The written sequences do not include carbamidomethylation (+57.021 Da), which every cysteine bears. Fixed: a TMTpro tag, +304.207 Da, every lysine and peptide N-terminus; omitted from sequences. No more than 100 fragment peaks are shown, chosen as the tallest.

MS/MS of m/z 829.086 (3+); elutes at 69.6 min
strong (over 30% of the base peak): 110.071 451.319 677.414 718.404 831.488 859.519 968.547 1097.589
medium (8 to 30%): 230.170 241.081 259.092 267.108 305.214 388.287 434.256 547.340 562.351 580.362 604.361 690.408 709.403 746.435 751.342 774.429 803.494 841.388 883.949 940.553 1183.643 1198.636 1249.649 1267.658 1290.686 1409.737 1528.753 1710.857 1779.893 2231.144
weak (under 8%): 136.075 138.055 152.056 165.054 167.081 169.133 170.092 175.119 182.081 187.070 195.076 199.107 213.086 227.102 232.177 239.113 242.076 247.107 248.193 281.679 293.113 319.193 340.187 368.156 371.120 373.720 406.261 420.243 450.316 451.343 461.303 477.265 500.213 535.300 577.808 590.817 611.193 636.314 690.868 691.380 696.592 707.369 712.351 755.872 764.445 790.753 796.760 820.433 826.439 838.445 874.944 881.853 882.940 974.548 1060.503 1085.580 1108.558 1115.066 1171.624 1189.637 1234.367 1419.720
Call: ELGNIHETSQDLS[Phospho]PEK
P(correct): 99%
Modified residues: phosphorylation on S13 | Monoisotopic mass: 2484.2394 Da | Share of listed intensity explained: 67% | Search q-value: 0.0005 | Protein's organism: Mus musculus
Ion assignments: y(1) 451.319 | y(2) 580.362 | y(3) 677.414 | b(1) 434.256 | b(2) 547.340 | b(3) 604.361 | b(4) 718.404 | b(5) 831.488 | b(6) 968.547 | b(7) 1097.589 | b(8) 1198.636 | b(10)^2 707.369 | b(11) 1528.753 | y(2)-18 562.351 | y(2)-18^2 281.679 | y(4)-98 746.435 | y(4)-98^2 373.720 | y(5)-98 859.519 | y(6)-98 974.548 | y(8)-98 1189.637 | y(9)-98 1290.686 | y(10)-98 1419.720 | b(8)-18^2 590.817 | b(9)-18 1267.658 | b(11)-18^2 755.872 | b(13)-98 1710.857 | a(1) 406.261 | a(4) 690.408 | a(5) 803.494 | a(6) 940.553 | int. PE-28 199.107 | int. PE 227.102 | int. HE-28 239.113 | int. HE 267.108 | int. HET 368.156 | immonium H 110.071 | tag ion 305.214

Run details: Sample from Mus musculus. Sample details: material: chondrocytes; extract: phosphopeptide enriched (Fe-NTA); fraction: 02. The protein sample was treated with trypsin for digestion. Instrument = Orbitrap Fusion Lumos.